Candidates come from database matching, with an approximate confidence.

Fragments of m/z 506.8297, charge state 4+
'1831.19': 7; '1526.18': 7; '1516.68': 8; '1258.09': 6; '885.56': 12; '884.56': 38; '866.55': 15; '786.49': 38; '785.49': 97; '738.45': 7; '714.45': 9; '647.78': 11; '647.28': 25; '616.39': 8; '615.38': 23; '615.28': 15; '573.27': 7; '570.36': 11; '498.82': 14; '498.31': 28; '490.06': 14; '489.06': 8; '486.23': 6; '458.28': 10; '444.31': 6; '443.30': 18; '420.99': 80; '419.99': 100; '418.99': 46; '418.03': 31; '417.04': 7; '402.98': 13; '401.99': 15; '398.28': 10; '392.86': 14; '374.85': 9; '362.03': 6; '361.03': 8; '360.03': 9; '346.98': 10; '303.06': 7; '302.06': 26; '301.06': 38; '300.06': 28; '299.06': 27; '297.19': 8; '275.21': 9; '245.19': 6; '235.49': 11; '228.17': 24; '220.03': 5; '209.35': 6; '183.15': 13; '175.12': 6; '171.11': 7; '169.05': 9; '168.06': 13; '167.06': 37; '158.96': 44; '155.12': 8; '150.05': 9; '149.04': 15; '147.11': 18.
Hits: unidentified
Precursor neutral mass: 2023.290 Da

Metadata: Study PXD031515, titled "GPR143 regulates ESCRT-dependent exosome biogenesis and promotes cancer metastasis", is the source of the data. Species of origin: Homo sapiens. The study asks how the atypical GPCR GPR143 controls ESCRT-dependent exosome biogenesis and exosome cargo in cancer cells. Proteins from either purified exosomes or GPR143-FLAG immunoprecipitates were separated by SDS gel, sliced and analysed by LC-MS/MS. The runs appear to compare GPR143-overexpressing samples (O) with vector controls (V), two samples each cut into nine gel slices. Mass spectrometer: Q Exactive. Expect fragment mass errors of up to 0.5 m/z.